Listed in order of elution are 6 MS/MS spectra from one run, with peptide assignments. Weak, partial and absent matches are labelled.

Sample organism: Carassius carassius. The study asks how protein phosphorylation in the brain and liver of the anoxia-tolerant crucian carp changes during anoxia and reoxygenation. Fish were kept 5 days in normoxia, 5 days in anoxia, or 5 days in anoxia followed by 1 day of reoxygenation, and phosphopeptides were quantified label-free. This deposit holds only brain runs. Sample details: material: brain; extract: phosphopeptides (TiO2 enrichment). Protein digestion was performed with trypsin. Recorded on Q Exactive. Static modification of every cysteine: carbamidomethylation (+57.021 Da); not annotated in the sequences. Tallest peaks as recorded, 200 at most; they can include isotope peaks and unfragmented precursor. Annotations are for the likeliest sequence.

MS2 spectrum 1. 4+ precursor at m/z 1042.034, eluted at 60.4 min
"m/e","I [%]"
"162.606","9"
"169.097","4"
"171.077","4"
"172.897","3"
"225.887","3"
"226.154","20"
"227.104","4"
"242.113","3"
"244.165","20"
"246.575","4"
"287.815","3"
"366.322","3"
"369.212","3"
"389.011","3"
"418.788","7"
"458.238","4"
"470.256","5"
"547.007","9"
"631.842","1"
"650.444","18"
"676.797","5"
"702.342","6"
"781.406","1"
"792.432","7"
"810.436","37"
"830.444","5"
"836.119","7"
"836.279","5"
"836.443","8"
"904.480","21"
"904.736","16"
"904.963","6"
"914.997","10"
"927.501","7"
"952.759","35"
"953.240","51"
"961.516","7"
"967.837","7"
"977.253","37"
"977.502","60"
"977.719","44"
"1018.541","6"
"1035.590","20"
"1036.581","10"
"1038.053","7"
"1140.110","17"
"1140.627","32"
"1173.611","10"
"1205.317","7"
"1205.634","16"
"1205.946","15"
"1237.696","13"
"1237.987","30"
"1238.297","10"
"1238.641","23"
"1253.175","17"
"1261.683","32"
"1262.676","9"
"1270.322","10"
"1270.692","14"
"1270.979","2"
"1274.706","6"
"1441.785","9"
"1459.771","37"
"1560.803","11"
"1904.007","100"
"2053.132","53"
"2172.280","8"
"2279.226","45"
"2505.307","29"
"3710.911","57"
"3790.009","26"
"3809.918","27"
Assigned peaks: 244.165 (y2 +PK) | 470.256 (y4 +PE) | 810.436 (y8) | 1035.590 (y10 +PK) | 1261.683 (y12 +PE) | 1459.771 (y14 +PT) | 1560.803 (y15 +T) | 830.444 (y16 2+ +V) | 2053.132 (y20) | 2279.226 (y22 +PE) | 1140.110 (y22 2+) | 2505.307 (y24 +PE) | 1253.175 (y24 2+) | 1205.634 (y34 3+) | 1237.987 (y35 3+ +P) | 1270.322 (y36 3+ +P) | 977.253 (y37 4+ +P) | 226.154 (y2-H2O) | 792.432 (y8-H2O) | 1018.541 (y10-NH3) | 1441.785 (y14-H2O) | 3710.911 (y36-H3PO4) | 171.077 (b2-H2O) | 242.113 (b3-H2O) | 169.097 (internal AP) | 227.104 (internal PE) | 369.212 (internal PAVT) | 977.502 (y37 4+ isotope) | 1262.676 (y12 isotope)
Sequence: STAPPPPS[+79.9663]PEPKPPVTPEPEPKPAVTPTPEPKPAATPEPK
Confidence: low, 40%
Alternative assignments: S[+79.9663]TAPPPPSPEPKPPVTPEPEPKPAVTPTPEPKPAATPEPK, very low, 25%; STAPPPPSPEPKPPVT[+79.9663]PEPEPKPAVTPTPEPKPAATPEPK, very low, 15%; ST[+79.9663]APPPPSPEPKPPVTPEPEPKPAVTPTPEPKPAATPEPK, very low, 10%
Localization is not certain.

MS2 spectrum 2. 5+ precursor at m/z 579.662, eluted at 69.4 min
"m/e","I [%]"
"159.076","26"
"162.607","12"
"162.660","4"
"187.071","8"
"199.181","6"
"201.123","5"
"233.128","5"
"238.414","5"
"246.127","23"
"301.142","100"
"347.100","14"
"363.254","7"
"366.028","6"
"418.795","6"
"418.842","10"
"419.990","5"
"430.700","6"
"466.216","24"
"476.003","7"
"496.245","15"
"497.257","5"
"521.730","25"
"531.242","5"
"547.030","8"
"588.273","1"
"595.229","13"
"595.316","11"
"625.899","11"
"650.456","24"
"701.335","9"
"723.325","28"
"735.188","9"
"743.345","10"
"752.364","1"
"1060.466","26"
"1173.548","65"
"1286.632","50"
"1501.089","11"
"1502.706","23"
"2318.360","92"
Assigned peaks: 595.229 (y4) | 723.325 (y5 +K) | 430.700 (y6 2+ +H) | 466.216 (y7 2+ +A) | 1060.466 (y8 +E) | 1173.548 (y9 +I) | 1286.632 (y10 +L) | 701.335 (y11 2+ +D) | 1502.706 (y12 +T) | 187.071 (b2 +DA) | 347.100 (b3 +C) | 521.730 (y8-H2O 2+) | 743.345 (y12-NH3 2+) | 159.076 (a2)
Sequence: DACIIEKGEESCTDLIEAHKECMR
Confidence: fairly high, 90%
Alternative assignments: none

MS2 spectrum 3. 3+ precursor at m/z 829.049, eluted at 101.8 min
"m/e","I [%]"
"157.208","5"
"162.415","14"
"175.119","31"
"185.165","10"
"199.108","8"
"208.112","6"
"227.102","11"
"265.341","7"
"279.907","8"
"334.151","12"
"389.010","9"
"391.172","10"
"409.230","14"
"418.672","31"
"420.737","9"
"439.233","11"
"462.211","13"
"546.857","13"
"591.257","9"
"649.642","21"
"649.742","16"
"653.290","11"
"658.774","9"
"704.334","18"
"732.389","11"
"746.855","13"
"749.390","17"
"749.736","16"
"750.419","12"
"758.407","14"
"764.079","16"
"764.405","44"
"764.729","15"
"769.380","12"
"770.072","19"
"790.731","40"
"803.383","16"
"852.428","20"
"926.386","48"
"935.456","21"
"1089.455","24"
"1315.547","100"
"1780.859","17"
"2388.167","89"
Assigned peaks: 653.290 (y5) | 926.386 (y8 +TGD) | 1089.455 (y9 +Y) | 1315.547 (y11 +PE) | 439.233 (b4) | 750.419 (b7 +PLT)
Sequence: ITHSPLTICFPEYTGDNNYDK
Confidence: fairly high, 90%
Alternative assignments: none

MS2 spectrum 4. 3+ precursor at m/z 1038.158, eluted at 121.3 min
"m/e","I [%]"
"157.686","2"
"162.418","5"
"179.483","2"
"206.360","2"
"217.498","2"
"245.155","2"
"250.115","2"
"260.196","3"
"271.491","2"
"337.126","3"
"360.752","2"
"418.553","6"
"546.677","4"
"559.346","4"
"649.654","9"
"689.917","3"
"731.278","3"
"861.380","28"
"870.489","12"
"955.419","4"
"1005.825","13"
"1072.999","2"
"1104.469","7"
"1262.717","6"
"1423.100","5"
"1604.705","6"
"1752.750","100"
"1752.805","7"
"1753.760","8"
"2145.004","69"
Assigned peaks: 260.196 (y2 +IK) | 559.346 (y5 +DAI) | 870.489 (y8 +PVD) | 861.380 (b7) | 1104.469 (b9 +QD) | 1752.750 (b14) | 1262.717 (y12-H3PO4) | 2145.004 (b18-H3PO4) | 1072.999 (b18-H3PO4 2+) | 1753.760 (b14 isotope)
Sequence: RDVNNFDQDFTREDPVLT[+79.9663]PVDDAIIK
Confidence: low, 60%
Alternative assignments: something else, low, 40%

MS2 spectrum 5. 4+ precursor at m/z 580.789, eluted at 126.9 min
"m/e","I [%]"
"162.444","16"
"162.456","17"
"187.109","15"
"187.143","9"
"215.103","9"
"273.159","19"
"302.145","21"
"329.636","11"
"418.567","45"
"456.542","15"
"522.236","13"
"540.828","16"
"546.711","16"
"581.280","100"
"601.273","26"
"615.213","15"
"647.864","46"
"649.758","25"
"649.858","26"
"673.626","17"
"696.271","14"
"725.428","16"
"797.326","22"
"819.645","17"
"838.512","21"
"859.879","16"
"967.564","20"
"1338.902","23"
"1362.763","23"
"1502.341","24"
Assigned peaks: 725.428 (y6) | 838.512 (y7 +L) | 967.564 (y8 +E) | 540.828 (y9 2+ +I) | 647.864 (y11 2+ +DV) | 522.236 (b9-H3PO4 2+)
Sequence: [+42.0106]-SEKDT[+79.9663]ETLDVIELAEHLKK
Confidence: low, 50%
Alternative assignments: [+42.0106]-S[+79.9663]EKDTETLDVIELAEHLKK, very low, 30%; [+42.0106]-SEKDTET[+79.9663]LDVIELAEHLKK, very low, 5%
Localization is not certain.

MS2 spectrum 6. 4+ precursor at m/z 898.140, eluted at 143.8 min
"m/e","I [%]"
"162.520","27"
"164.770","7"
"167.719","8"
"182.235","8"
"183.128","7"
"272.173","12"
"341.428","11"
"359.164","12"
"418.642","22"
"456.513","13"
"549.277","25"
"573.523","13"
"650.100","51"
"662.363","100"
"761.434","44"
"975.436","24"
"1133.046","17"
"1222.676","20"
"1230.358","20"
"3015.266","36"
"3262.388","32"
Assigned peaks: 272.173 (y2 +PR) | 549.277 (y4 +NY) | 662.363 (y5 +L) | 761.434 (y6 +V) | 975.436 (b9)
Sequence: KGPDLGEYDPLTQADS[+79.9663]EDETEDDDLVLNYPR
Confidence: very low, 25%
Alternative assignments: KGPDLGEYDPLTQADSEDET[+79.9663]EDDDLVLNYPR, very low, 15%; KGPDLGEYDPLT[+79.9663]QADSEDETEDDDLVLNYPR, very low, 15%; something else, low, 45%
Localization is not certain.